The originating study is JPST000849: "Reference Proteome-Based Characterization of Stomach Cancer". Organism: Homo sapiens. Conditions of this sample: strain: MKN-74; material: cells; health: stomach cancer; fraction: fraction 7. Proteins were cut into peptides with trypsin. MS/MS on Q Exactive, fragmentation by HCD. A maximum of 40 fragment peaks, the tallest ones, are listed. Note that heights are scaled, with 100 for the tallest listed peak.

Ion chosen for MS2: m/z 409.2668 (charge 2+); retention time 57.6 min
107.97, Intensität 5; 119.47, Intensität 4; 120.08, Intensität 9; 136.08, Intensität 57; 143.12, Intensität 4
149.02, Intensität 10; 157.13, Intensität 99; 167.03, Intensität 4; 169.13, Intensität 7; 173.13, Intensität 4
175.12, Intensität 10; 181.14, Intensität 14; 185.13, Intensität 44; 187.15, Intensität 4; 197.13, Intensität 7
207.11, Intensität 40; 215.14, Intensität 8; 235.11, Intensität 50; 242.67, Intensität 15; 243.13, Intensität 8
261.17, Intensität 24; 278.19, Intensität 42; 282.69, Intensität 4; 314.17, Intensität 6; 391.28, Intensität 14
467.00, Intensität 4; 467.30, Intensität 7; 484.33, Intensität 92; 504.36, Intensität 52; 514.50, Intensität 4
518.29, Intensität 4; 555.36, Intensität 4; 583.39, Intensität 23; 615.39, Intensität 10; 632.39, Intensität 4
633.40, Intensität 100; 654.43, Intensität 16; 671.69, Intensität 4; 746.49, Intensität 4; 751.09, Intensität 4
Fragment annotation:
181.14 → y1 +R(+6)
278.19 → y2 +P
391.28 → y3 +I
504.36 → y4 +I
633.40 → y5 +E
746.49 → y6 +L
185.13 → b2 +AL
314.17 → b3 +E
261.17 → y2-NH3
615.39 → y5-H2O
157.13 → a2
215.14 → LE-CO internal
243.13 → LE internal
Proposed peptide: ALEIIPR(+6)
Probability: 95%
Mods: a heavy SILAC label on R7
Molecular formula: C31[13C]6H66N10O10
Monoisotopic mass: 816.5165 Da
Intensity explained: 52%
Bond coverage: 6 of 6
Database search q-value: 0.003
Neutral mass: 816.519 Da